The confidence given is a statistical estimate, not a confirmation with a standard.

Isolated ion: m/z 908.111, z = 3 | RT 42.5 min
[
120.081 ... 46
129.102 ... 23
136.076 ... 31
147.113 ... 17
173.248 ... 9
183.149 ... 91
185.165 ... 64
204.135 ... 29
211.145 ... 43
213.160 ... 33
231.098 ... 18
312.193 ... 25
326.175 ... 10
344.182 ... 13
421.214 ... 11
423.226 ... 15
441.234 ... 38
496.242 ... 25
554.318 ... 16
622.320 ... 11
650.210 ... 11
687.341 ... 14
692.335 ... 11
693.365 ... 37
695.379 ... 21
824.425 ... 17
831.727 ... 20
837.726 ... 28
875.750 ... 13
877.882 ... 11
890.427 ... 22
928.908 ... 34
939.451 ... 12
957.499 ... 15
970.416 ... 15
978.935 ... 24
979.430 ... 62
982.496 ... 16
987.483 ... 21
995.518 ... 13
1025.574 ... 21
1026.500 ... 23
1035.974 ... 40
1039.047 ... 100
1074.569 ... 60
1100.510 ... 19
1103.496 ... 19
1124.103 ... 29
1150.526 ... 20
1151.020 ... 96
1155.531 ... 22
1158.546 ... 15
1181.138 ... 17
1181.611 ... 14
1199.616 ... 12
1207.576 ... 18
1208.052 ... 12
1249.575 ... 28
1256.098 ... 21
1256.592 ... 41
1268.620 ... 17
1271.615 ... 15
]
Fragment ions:
- 147.113: y1 +K
- 204.135: y2 +G
- 496.242: y4 +YE
- 695.379: y6 +AK
- 824.425: y7 +E
- 987.483: y8 +Y
- 1249.575: y10 +FD
- 877.882: y14(2+)
- 978.935: y16(2+) +TT
- 1150.526: y19(2+) +TEI
- 213.160: b2 +VL
- 129.102: y1-18
- 970.416: y16-17(2+)
- 185.165: a2
- 312.193: int PIT
- 326.175: int ITE-18
- 344.182: int ITE
- 421.214: int KYE
- 441.234: int PITE
- 554.318: int PITEI
- 120.081: immonium F
- 136.076: immonium Y
Peptide: VLPITEITTENDFFDYEAKYEGK (prob. 99%)
Modified residues: none | Monoisotopic mass: 2721.3061 Da | Intensity explained: 33% | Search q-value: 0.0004 | From protein: D-alanine--D-alanine ligase (ddl, F0RAK7) | Organism: Cellulophaga lytica | Measured neutral mass: 2721.311 Da | Residues the ladder does not order: V1-L2, P3-I4, T5-I7, E10-F13, F14-D15, A18-K19, Y20-E21

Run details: Organisms in this study: Cellulophaga lytica and Pseudosulfitobacter pseudonitzschiae. The digesting enzyme was trypsin. Acquired on Orbitrap Exploris 480 with HCD.